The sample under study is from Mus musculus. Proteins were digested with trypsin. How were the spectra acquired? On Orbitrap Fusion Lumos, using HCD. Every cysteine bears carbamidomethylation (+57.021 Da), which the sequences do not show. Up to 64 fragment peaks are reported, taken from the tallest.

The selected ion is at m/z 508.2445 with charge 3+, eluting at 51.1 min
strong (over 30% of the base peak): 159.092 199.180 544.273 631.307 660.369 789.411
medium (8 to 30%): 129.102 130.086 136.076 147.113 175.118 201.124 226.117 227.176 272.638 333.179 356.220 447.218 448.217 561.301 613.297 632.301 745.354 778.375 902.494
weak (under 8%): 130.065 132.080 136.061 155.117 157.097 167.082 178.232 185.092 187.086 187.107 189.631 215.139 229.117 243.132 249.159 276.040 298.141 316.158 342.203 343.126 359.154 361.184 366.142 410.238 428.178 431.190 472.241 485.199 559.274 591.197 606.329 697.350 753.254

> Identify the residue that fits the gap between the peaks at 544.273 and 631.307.
The match is serine (S): gap 87.034, residue mass 87.032.

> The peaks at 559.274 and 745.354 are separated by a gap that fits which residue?
The match is tryptophan (W): gap 186.080, residue mass 186.079.

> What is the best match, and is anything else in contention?
DKDISWFSPNGEK
Assignment confidence: very strong

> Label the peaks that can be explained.
147.113: y1 +K | 333.179: y3 +GE | 447.218: y4 +N | 544.273: y5 +P | 272.638: y5²⁺ | 631.307: y6 +S | 316.158: y6²⁺ | 778.375: y7 +F | 359.154: b3 +DKD | 472.241: b4 +I | 559.274: b5 +S | 745.354: b6 +W | 129.102: y1-H2O | 130.086: y1-NH3 | 613.297: y6-H2O | 226.117: b2-H2O | 159.092: W immonium
Looks chimeric with: LLEVLSGER, charge 2, m/z 508.29; its peaks: 175.118: y1 | 227.176: b2 | 356.220: b3 | 361.184: y3 | 448.217: y4 | 561.301: y5 | 660.369: y6 | 789.411: y7 | 902.494: y8